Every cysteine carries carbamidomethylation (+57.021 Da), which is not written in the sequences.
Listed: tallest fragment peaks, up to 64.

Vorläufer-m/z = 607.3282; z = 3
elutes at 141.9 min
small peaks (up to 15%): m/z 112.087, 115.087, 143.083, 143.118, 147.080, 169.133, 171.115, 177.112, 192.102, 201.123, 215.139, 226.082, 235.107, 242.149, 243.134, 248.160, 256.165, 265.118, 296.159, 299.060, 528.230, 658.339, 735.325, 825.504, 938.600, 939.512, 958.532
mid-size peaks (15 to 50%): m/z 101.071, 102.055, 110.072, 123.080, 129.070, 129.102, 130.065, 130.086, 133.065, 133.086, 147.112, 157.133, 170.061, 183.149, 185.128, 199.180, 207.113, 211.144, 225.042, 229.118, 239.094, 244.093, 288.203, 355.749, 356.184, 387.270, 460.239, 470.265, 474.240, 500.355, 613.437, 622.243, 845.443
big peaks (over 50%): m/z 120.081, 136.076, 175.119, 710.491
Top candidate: YTQNDLM[+15.9949]IDPLIVLR 99%
Mods: oxidation on M7
Elemental formula: C81H134N20O25S
Theoretical neutral mass: 1818.9550 Da
Precursor mass error: +4.3 ppm
Bonds covered: 10 of 14
Protein match: Integrator complex subunit 2 (INTS2, Q9H0H0)
Residues whose order the peaks leave open: Y1-T2, Q3-D5, I8-D9
Matched peaks: 101.071 (immonium Q), 112.087 (immonium R-NH3), 136.076 (immonium Y), 175.119 (y1), 265.118 (b2), 288.203 (y2), 355.749 (y6 2+), 387.270 (y3), 500.355 (y4), 613.437 (y5), 622.243 (b5), 710.491 (y6), 735.325 (b6), 938.600 (y8)

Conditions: Species sampled: Homo sapiens. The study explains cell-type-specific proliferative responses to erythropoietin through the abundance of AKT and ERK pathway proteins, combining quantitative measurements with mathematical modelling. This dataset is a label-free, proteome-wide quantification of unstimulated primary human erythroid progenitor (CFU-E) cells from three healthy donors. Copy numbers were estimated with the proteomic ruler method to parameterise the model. Recorded for this sample: strain: primary erythroid progenitor (CFU-E) cells; material: whole cell lysate; clinical group: healthy donor; treatment: unstimulated, growth factor deprived; method: label-free LC-MS/MS, Q Exactive. The proteins were cleaved with trypsin. Spectra were acquired by HCD fragmentation.